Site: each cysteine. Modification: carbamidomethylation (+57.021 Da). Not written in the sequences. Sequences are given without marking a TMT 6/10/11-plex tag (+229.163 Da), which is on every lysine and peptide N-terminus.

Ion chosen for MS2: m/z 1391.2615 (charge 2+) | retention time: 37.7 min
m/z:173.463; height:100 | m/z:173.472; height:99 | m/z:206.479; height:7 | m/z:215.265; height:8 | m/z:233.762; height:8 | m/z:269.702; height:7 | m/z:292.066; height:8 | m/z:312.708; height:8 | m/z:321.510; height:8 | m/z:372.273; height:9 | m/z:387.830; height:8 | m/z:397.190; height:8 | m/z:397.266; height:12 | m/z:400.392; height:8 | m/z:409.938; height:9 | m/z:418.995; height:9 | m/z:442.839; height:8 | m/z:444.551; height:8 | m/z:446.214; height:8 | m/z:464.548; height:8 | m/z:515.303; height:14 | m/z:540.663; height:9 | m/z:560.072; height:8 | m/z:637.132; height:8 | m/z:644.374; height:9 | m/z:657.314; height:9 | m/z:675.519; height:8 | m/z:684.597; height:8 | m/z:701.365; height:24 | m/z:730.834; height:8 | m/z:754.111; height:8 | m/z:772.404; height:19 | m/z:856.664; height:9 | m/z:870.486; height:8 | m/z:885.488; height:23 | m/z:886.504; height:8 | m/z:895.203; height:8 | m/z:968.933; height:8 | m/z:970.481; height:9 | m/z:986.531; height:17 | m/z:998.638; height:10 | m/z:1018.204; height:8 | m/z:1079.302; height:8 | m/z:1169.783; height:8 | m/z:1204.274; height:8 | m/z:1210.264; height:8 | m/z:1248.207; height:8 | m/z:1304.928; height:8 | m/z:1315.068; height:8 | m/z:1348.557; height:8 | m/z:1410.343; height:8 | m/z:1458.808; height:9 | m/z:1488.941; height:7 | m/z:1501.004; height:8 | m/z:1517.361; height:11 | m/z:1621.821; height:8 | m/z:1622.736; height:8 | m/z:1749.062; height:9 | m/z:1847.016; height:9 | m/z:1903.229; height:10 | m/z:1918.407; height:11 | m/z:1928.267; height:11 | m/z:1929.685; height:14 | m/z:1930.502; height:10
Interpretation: AVDADAITPILFLLENPDLEVQR (prob. 90%)
Modifications: only the fixed ones
Calculated mass: 2780.5163 Da
Share of listed intensity explained: 14%
Cleavages seen: 6 of 22
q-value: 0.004
Protein match: Vacuolar protein 8 (CTHT_0028960, G0S7V6)
Species: Chaetomium thermophilum
Measured neutral mass: 2780.508 Da
Stretches of unproven order: A1-D3, A4-D5, P9-D18, L19-R23
Peak annotations:
- b5, 701.365
- b7, 885.488
- b6, 772.404
- b8, 986.531
- b3, 515.303
- y5, 644.374

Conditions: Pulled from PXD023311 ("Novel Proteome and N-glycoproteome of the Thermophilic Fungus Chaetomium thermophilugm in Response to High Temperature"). Taxon: Thermochaetoides thermophila. Experimental condition: strain: CGMCC 3.17990; material: mycelium; medium: CCM medium; time: 3 days growth; temperature: 30, 50 and 55 °C mixed in one TMT set; fraction: 18. Protein digestion was performed with trypsin. Tandem mass spectra were obtained on Q Exactive Plus by means of HCD fragmentation.